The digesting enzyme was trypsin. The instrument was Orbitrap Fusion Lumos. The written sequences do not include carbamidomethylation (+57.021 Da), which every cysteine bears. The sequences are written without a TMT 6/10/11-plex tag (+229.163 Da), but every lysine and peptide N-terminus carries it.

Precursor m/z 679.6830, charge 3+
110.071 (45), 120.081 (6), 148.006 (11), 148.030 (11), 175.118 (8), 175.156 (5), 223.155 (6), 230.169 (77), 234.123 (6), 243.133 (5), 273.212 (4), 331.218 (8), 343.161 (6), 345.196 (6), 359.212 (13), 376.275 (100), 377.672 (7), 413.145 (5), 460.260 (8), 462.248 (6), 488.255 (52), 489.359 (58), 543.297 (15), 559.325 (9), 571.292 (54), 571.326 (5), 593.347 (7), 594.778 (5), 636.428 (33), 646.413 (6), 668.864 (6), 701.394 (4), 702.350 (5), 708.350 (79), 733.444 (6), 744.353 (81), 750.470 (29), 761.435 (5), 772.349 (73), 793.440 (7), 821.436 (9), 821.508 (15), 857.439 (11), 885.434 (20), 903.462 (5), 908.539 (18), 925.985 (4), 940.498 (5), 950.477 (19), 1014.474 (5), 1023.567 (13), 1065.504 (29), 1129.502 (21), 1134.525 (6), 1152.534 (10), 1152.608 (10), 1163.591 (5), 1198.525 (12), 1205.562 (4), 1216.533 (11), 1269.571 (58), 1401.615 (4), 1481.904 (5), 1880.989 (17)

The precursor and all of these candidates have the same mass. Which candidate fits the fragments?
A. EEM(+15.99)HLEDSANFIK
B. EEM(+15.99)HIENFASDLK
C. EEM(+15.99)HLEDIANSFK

Answer: A
How many b and y ions does each candidate match? 16 for A, 9 for B and 10 for C.

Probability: 99%
Peak annotations: 376.275 [y1 +K], 489.359 [y2 +I], 636.428 [y3 +F], 750.470 [y4 +N], 821.508 [y5 +A], 908.539 [y6 +S], 1023.567 [y7 +D], 1152.608 [y8 +E], 359.212 [b1 +E], 488.255 [b2 +E], 772.349 [b4 +M(+15.99)H], 885.434 [b5 +L], 1014.474 [b6 +E], 1129.502 [b7 +D], 1216.533 [b8 +S], 1401.615 [b10 +AN], 733.444 [y4-NH3], 571.292 [b3-CH4SO], 708.350 [b4-CH4SO], 377.672 [b4-H2O++], 821.436 [b5-CH4SO], 950.477 [b6-CH4SO], 1065.504 [b7-CH4SO], 1152.534 [b8-CH4SO], 1198.525 [b8-H2O], 1269.571 [b9-H2O], 331.218 [a1], 460.260 [a2], 744.353 [a4], 857.439 [a5], 243.133 [internal LE], 110.071 [Imm-H], 120.081 [Imm-F], 230.169 [whole tag]